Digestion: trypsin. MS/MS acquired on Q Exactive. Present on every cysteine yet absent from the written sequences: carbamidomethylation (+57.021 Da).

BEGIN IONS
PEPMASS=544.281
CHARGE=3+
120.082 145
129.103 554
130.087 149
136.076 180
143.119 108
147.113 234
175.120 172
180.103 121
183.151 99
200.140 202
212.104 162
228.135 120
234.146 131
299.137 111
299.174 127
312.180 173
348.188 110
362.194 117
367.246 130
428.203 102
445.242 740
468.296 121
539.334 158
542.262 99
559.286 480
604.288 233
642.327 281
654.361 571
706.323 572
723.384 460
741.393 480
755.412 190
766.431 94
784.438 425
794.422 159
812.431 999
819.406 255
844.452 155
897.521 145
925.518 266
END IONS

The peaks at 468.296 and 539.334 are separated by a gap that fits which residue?
The gap is 71.038, which matches alanine (A), residue mass 71.037.

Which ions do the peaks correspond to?
  147.11 y1 +K
  234.15 y2 +S
  348.19 y3 +N
  445.24 y4 +P
  559.29 y5 +N
  706.32 y6 +M[Oxidation]
  819.41 y7 +L
  367.25 b3 +RPI
  468.30 b4 +T
  539.33 b5 +A
  654.36 b6 +D
  741.39 b7 +S
  812.43 b8 +A
  925.52 b9 +L
  642.33 b12^2+ +M[Oxidation]NP
  129.10 y1-H2O
  130.09 y1-NH3
  542.26 y5-NH3
  755.41 y7-CH4SO
  175.12 b3-H2O^2+
  723.38 b7-H2O
  362.19 b7-H2O^2+
  794.42 b8-H2O
  784.44 a8
  897.52 a9
  212.10 int(NP)
  299.14 int(PNS)

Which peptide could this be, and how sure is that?
RPITADSALM[Oxidation]NPNSK, probability 0.99

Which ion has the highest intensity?
m/z 812.431 = b8; the first 8 residues (RPITADSA), charge 1+.